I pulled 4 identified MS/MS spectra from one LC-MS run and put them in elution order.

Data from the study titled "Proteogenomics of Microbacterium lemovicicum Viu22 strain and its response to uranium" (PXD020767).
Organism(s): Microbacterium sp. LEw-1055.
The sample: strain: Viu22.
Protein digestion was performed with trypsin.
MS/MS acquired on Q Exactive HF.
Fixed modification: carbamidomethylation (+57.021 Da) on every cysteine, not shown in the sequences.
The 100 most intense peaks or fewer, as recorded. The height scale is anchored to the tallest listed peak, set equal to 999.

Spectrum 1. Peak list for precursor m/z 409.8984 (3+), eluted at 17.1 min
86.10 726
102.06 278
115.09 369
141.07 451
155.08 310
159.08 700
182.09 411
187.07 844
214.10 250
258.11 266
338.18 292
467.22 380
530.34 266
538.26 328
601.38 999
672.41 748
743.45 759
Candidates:
#1 QAVGEAAANIRK (prob. 0.90)
Modifications: none
Error: +0.2 ppm
Matched intensity: 80%
Matched peaks: imm(L/I) (86.10), imm(E) (102.06), internal-GE-CO (159.08), b2-H2O (182.09), internal-GE (187.07), b4-H2O (338.18), b5-H2O (467.22), y4 (530.34), b6-H2O (538.26), y5 (601.38), y6 (672.41), y7 (743.45)

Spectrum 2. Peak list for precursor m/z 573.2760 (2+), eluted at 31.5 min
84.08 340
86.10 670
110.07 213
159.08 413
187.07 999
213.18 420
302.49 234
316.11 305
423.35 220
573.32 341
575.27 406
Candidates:
#1 DAEAAIADGAGGK (prob. 0.90)
Modifications: none
Error: +1.2 ppm
Matched intensity: 69%
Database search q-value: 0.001
Matched peaks: imm(K-NH3) (84.08), imm(L/I) (86.10), a2 (159.08), b2 (187.07), b3 (316.11), y7 (575.27)

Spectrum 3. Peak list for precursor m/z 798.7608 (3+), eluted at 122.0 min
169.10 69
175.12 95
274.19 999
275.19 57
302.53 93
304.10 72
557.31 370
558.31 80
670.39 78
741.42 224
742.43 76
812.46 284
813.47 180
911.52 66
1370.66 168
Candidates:
#1 GDMLGQLRPAMAELVAALPADVR (prob. 0.90)
Modifications: none
Error: +1.9 ppm
Matched intensity: 94%
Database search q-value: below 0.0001
Matched peaks: internal-PA (169.10), y1 (175.12), y2 (274.19), y2 isotope (275.19), b3 (304.10), y5 (557.31), y5 isotope (558.31), y6 (670.39), y7 (741.42), y8 (812.46), y8 isotope (813.47), y9 (911.52), b13 (1370.66)

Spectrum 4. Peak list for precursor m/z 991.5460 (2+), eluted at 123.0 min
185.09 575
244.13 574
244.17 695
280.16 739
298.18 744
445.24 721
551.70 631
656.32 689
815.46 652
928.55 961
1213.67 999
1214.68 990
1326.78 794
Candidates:
#1 SGVDPSLIDAVLVATVSNPK (prob. 0.90)
Modifications: none
Error: +2.2 ppm
Matched intensity: 94%
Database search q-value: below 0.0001
Matched peaks: internal-PS (185.09), b3 (244.13), y2 (244.17), internal-PSL-H2O (280.16), internal-PSL (298.18), y4 (445.24), b7 (656.32), y8 (815.46), y9 (928.55), y12 (1213.67), y12 isotope (1214.68), y13 (1326.78)